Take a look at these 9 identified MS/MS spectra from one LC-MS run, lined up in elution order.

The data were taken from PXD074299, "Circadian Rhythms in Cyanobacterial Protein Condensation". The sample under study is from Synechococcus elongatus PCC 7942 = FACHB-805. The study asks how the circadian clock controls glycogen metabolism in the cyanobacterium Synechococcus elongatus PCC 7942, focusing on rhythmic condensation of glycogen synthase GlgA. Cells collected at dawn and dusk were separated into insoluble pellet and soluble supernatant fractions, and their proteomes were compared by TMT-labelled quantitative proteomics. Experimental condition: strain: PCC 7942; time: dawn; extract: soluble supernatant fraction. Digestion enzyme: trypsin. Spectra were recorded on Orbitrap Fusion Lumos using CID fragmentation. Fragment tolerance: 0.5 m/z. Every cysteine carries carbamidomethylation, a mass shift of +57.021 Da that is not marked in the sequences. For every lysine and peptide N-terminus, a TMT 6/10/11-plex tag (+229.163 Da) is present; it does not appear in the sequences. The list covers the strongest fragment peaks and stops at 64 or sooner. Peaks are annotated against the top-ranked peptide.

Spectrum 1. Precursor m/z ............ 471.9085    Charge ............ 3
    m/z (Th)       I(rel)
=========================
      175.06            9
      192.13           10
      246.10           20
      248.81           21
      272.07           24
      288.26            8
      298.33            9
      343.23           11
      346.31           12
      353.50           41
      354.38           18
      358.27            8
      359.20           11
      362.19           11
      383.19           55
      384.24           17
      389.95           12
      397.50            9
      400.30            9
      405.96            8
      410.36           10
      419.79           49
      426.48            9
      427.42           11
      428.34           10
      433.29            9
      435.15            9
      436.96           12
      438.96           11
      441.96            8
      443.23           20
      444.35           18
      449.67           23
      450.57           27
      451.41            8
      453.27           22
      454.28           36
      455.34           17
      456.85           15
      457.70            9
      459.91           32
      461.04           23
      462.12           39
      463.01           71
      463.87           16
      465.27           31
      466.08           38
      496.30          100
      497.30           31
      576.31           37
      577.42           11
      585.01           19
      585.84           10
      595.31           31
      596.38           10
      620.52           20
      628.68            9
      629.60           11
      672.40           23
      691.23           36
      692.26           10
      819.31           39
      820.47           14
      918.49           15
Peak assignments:
175.06 → y1
246.10 → y2
383.19 → y3
192.13 → y3^2
496.30 → y4
248.81 → y4^2
595.31 → y5
298.33 → y5^2
419.79 → y7^2
576.31 → b3
691.23 → b4
819.31 → b5
410.36 → b5^2
459.91 → b6^2
585.01 → b8^2
620.52 → b9^2
443.23 → b2-H2O
433.29 → a2
362.19 → a1 or y6^2
466.08 → parent-H2O^3
384.24 → y3+i
497.30 → y4+i
577.42 → b3+i
596.38 → y5+i
692.26 → b4+i
820.47 → b5+i
Candidates:
1) CADDQVIHAR 99%
Modified residues: only the fixed ones | Precursor mass error: +0.2 ppm | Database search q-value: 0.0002

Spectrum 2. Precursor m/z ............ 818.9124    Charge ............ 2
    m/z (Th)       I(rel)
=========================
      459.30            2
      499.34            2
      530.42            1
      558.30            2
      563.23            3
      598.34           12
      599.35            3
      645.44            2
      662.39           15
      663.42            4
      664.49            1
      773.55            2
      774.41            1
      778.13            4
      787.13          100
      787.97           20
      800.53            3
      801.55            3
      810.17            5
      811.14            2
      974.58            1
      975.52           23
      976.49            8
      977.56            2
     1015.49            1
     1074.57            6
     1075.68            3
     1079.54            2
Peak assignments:
563.23 → y5
662.39 → y6
459.30 → b2
558.30 → b3
975.52 → b8
1074.57 → b9
530.42 → a3
810.17 → parent-H2O^2
663.42 → y6+i
976.49 → b8+i
1075.68 → b9+i
Candidates:
1) TQVSGASDVPSM[+15.9949]GR 90%
Modified residues: oxidation on M12 | Precursor mass error: +0.8 ppm | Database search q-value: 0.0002

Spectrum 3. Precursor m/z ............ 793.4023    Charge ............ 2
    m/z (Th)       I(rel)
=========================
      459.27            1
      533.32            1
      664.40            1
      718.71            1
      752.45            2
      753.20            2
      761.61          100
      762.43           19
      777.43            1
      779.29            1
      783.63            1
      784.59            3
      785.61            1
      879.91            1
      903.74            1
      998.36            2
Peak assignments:
784.59 → parent-H2O^2
Candidates:
1) SSEM[+15.9949]ELCQK 90%
Modified residues: oxidation on M4 | Precursor mass error: +0.5 ppm | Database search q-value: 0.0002

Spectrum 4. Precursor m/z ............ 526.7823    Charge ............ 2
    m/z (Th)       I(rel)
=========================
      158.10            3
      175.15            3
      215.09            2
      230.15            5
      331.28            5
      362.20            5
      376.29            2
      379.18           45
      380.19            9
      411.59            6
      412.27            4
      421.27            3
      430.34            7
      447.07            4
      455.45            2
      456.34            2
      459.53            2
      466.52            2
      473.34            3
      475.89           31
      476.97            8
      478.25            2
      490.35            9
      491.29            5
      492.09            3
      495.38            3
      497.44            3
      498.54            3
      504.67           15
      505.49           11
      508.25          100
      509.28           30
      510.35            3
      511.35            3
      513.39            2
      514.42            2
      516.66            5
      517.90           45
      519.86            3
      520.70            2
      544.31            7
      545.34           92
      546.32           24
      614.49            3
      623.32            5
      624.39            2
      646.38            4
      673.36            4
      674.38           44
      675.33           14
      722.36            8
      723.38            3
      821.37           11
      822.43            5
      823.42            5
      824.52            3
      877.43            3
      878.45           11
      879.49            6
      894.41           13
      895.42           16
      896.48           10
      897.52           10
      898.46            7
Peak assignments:
175.15 → y1
379.18 → y3
508.25 → y4
623.32 → y5
722.36 → y6
331.28 → b1
430.34 → b2
545.34 → b3
674.38 → b4
821.37 → b5
878.45 → b6
158.10 → y1-NH3
215.09 → y2-NH3
412.27 → b2-H2O
646.38 → a4
517.90 → parent-H2O^2
380.19 → y3+i
509.28 → y4+i
546.32 → b3+i
624.39 → y5+i
675.33 → b4+i
723.38 → y6+i
822.43 → b5+i
879.49 → b6+i
Candidates:
1) TVDEFGR 99%
Modified residues: only the fixed ones | Precursor mass error: -0.1 ppm | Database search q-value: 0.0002

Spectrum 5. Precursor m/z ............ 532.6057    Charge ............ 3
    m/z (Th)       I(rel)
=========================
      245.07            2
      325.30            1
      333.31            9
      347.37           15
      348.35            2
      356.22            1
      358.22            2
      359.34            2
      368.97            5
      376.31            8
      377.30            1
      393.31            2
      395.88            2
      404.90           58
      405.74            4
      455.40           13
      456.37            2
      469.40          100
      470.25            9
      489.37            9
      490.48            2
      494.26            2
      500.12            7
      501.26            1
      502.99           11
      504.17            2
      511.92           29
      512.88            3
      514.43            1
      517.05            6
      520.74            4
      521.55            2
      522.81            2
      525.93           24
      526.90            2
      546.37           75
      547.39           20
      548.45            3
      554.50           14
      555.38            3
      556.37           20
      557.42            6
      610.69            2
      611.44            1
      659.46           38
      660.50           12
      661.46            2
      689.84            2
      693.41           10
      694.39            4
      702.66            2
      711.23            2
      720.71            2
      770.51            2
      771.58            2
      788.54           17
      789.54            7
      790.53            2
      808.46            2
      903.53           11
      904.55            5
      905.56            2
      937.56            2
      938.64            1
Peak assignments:
376.31 → y3
489.37 → y4
546.37 → y5
659.46 → y6
788.54 → y7
903.53 → y8
520.74 → y9^2
556.37 → b2
693.41 → b3
347.37 → b3^2
404.90 → b4^2
937.56 → b5
469.40 → b5^2
525.93 → b6^2
554.50 → b7^2
358.22 → y3-H2O
770.51 → y7-H2O
511.92 → y9-H2O^2
377.30 → y3+i
490.48 → y4+i
547.39 → y5+i
557.42 → b2+i
660.50 → y6+i
694.39 → b3+i
789.54 → y7+i
904.55 → y8+i
938.64 → b5+i
Candidates:
1) YYHDEIGLNSR 99%
Modified residues: only the fixed ones | Precursor mass error: +0.6 ppm | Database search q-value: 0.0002

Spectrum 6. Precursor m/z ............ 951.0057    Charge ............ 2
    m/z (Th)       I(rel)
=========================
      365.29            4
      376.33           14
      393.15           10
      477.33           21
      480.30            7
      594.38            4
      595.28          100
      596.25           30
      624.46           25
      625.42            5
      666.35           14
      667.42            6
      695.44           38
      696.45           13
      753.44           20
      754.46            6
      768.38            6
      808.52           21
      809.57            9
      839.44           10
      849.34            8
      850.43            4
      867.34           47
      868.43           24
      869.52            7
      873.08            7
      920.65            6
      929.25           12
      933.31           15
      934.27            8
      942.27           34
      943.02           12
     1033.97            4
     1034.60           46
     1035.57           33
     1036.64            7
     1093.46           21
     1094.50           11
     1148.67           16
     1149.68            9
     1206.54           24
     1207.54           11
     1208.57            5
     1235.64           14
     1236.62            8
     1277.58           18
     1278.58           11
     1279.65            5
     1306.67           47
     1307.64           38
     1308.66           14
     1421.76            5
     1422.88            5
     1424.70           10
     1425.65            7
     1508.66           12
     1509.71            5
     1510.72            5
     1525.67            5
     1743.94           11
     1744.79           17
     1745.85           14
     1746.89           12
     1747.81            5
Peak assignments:
376.33 → y1
477.33 → y2
624.46 → y3
695.44 → y4
808.52 → y5
1034.60 → y7
1148.67 → y8
1235.64 → y9
1306.67 → y10
1421.76 → y11
393.15 → b1
480.30 → b2
595.28 → b3
666.35 → b4
753.44 → b5
867.34 → b6
1093.46 → b8
1206.54 → b9
1277.58 → b10
1424.70 → b11
1525.67 → b12
920.65 → y6-NH3
849.34 → b6-H2O
365.29 → a1
839.44 → a6
1508.66 → b12-NH3 or y12
942.27 → parent-H2O^2
596.25 → b3+i
625.42 → y3+i
667.42 → b4+i
696.45 → y4+i
754.46 → b5+i
809.57 → y5+i
868.43 → b6+i
1035.57 → y7+i
1094.50 → b8+i
1149.68 → y8+i
1207.54 → b9+i
1236.62 → y9+i
1278.58 → b10+i
1307.64 → y10+i
1422.88 → y11+i
1425.65 → b11+i
Candidates:
1) YSDASNPEIAFTK 99%
Modified residues: only the fixed ones | Precursor mass error: -0.8 ppm | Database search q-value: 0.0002

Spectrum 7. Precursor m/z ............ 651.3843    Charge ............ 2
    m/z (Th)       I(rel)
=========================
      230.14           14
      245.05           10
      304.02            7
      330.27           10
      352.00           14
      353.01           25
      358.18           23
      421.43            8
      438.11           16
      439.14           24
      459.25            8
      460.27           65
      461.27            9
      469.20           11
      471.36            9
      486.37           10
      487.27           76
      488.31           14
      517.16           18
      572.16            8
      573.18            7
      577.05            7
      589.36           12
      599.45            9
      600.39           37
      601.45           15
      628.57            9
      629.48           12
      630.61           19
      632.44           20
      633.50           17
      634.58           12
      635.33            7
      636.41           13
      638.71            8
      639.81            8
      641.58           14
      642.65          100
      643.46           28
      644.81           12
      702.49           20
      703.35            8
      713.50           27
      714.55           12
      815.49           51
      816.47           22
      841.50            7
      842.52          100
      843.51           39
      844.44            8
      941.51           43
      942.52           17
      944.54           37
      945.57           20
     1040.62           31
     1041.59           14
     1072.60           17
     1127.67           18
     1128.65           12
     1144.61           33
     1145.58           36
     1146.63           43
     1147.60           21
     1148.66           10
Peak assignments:
460.27 → y4
589.36 → y5
702.49 → y6
352.00 → y6^2
815.49 → y7
944.54 → y8
358.18 → b1
487.27 → b2
600.39 → b3
713.50 → b4
842.52 → b5
941.51 → b6
1040.62 → b7
1127.67 → b8
572.16 → y5-NH3
469.20 → b2-H2O
330.27 → a1
459.25 → a2
642.65 → parent-H2O^2
461.27 → y4+i
488.31 → b2+i
601.45 → b3+i
703.35 → y6+i
714.55 → b4+i
816.47 → y7+i
843.51 → b5+i
942.52 → b6+i
945.57 → y8+i
1041.59 → b7+i
1128.65 → b8+i
Candidates:
1) QEILEVVSR 99%
Modified residues: only the fixed ones | Precursor mass error: -1.0 ppm | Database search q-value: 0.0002

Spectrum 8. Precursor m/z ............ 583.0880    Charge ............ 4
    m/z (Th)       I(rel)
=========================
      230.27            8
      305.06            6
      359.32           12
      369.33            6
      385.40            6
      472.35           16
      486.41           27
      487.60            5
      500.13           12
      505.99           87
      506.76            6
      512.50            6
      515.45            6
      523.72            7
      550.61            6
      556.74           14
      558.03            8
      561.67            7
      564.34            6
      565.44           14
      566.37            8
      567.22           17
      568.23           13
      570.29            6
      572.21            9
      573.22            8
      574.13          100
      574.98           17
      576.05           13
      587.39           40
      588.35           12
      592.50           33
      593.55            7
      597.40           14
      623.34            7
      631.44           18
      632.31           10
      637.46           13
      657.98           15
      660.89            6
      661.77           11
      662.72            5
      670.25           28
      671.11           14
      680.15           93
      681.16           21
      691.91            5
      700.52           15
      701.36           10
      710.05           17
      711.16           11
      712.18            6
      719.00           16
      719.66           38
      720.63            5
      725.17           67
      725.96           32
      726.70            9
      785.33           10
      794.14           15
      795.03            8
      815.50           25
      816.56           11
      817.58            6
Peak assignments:
631.44 → y5
574.13 → y8^2
680.15 → y10^2
505.99 → y11^3
359.32 → b1
472.35 → b2
587.39 → b3
700.52 → b4
486.41 → b6^2
592.50 → b8^2
815.50 → b5 or y12^2
588.35 → b3+i
632.31 → y5+i
Candidates:
1) ELDLDRPDTGKPLVFR 99%
Modified residues: only the fixed ones | Precursor mass error: +0.9 ppm | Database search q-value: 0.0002

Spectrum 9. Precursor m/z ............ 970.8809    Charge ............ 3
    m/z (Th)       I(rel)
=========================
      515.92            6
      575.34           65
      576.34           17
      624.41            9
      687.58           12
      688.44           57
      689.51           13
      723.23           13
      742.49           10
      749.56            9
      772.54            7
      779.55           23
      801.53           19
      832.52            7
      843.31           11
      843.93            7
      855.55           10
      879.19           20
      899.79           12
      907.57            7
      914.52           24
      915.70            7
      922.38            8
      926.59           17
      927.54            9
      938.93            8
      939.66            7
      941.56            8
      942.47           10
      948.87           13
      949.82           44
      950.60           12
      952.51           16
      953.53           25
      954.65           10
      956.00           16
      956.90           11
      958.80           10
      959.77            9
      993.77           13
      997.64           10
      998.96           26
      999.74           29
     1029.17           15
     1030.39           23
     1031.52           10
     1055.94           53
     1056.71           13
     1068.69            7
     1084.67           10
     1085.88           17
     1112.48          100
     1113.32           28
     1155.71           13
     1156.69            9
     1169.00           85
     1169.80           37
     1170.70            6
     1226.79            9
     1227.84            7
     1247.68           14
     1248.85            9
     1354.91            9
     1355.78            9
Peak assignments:
575.34 → y5
688.44 → y6
801.53 → y7
914.52 → y8
832.52 → y15^2
1084.67 → b9
1247.68 → b10
772.54 → b13^2
949.82 → b16^2
1055.94 → b18^2
1112.48 → b19^2
1169.00 → b20^2
1068.69 → y20-H2O^2
939.66 → b8-NH3
576.34 → y5+i
689.51 → y6+i
915.70 → y8+i
1248.85 → b10+i
Candidates:
1) SQQLAAAGQYPQALQLVLLIPTSDR 90%
Modified residues: only the fixed ones | Precursor mass error: +1.1 ppm | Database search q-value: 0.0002